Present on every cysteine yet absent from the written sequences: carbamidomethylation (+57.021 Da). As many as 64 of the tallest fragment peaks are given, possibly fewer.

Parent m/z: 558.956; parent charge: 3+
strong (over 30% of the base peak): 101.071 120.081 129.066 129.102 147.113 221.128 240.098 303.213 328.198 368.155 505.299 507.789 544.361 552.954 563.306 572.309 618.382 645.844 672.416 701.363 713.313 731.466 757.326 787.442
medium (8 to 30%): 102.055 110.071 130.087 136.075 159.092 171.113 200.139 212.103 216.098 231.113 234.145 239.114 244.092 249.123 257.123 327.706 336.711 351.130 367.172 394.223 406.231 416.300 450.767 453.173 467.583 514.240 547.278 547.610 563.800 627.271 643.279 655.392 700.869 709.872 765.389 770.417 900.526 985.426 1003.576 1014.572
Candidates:
#1 QQQFENLDQQLRK: very high
PTMs: none
Molecular formula: C71H115N23O24
Matched intensity: 69%
Cleavages seen: 11 of 12
Protein: Sorting nexin-2 (SNX2, O60749)
Species: Homo sapiens
Observed mass: 1673.846 Da
Identified fragments: b2-NH3 = 240.098 | y6 = 787.442 | imm F = 120.081 | y5 = 672.416 | y10^2+ = 645.844 | a1 = 101.071 | y11-NH3^2+ = 701.363 | prec-H2O^3+ = 552.954 | y1-H2O = 129.102 | y9^2+ = 572.309 | b6-H2O = 757.326 | y8^2+ = 507.789 | b3-NH3 = 368.155 | y1 = 147.113 | y4 = 544.361 | y5-NH3^2+ = 328.198 | y9-H2O^2+ = 563.306 | y2 = 303.213 | y3 = 416.300 | y7 = 900.526 | b5-H2O = 643.279 | b4-H2O = 514.240 | y9-NH3^2+ = 563.800 | y5-NH3 = 655.392 | y6^2+ = 394.223 | y11-H2O^2+ = 700.869 | y1-NH3 = 130.087 | b2 = 257.123 | y11^2+ = 709.872 | imm E = 102.055 | y8 = 1014.572 | y7^2+ = 450.767 | b2-H2O = 239.114 | y6-NH3 = 770.417 | b3-H2O = 367.172 | y12-NH3^2+ = 765.389 | y5^2+ = 336.711 | EN internal = 244.092 | y3-NH3^2+ = 200.139 | EN-CO internal = 216.098
Probable co-eluting peptide: LGSQLIVTASK, charge 2, m/z 558.83; its peaks: b2 = 171.113 | y2 = 234.145 | y4 = 406.231 | y5 = 505.299 | y6 = 618.382 | y7 = 731.466 | y10 = 1003.576

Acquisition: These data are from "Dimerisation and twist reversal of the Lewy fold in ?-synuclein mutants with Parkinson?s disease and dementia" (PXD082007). The sample is from Homo sapiens. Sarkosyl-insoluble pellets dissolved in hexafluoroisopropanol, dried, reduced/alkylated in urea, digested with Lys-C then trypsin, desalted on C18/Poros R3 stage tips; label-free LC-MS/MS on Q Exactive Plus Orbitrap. Conditions of this sample: material: brain; extract: sarkosyl-insoluble fraction; clinical group: Parkinson's disease; method: label-free LC-MS/MS, Q Exactive Plus. The peptides result from digestion with trypsin. Fragmentation = HCD.